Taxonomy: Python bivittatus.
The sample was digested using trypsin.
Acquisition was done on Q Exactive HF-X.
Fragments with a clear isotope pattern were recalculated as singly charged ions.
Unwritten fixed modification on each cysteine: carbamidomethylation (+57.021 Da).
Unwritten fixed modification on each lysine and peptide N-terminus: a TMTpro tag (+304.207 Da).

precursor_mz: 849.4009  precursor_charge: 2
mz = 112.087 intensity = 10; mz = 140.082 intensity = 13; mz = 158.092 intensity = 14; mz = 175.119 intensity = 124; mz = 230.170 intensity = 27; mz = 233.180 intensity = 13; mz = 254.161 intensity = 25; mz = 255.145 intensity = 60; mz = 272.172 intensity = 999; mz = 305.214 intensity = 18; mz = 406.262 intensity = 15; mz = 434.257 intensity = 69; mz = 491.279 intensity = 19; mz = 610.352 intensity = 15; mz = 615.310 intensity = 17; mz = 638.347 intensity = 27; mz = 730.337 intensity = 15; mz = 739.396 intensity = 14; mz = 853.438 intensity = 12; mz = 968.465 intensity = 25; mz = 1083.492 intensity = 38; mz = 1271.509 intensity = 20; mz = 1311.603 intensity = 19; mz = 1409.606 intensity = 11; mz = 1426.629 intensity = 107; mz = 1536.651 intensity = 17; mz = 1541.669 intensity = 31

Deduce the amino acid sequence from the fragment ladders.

Precursor m/z = 849.4009, charge = 2+, neutral mass = 1696.787 Da.

y-ion ladder, read starting at the C-terminus, from H2O plus a proton (19.018):
y1 175.119: +156.101 = R
y2 272.172: +97.053 = P
y? 615.310: +343.138 = residues left unassigned
y? 730.337: +115.027 = D
Going from the last y ion to the whole peptide (MH+): 967.46 = residues left unassigned

For the b series, read from the N-terminus and start from a proton (1.007):
b1 434.257: +433.250 = E with the terminal +304.21
b2 491.279: +57.022 = G
b3 638.347: +147.068 = F
b4 739.396: +101.049 = T
b5 853.438: +114.042 = N
b6 968.465: +115.027 = D
b7 1083.492: +115.027 = D
b9 1311.603: +228.111 = possibly D + L/I, or E + V, or M + P (order not shown)
b10 1426.629: +115.026 = D
Difference between MH+ less water and the last b ion: 253.15 = possibly P + R (order not shown)

Together the steps give EGFTNDD{228.111}DPR, with each open stretch written as its mass.

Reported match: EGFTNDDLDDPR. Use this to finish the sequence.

LD weighs 228.111, for the gap of 228.111.
Peptide mass: 1696.786 Da (calculated).

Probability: 0.99
Peak annotations: immonium R-NH3 (112.087), y1-NH3 (158.092), y1 (175.119), y2-H2O (254.161), y2-NH3 (255.145), y2 (272.172), whole tag (305.214), a1 (406.262), b1 (434.257), b2 (491.279), a3 (610.352), y5 (615.310), b3 (638.347), y6 (730.337), b4 (739.396), b5 (853.438), b6 (968.465), b7 (1083.492), b9 (1311.603), b10-NH3 (1409.606), b10 (1426.629)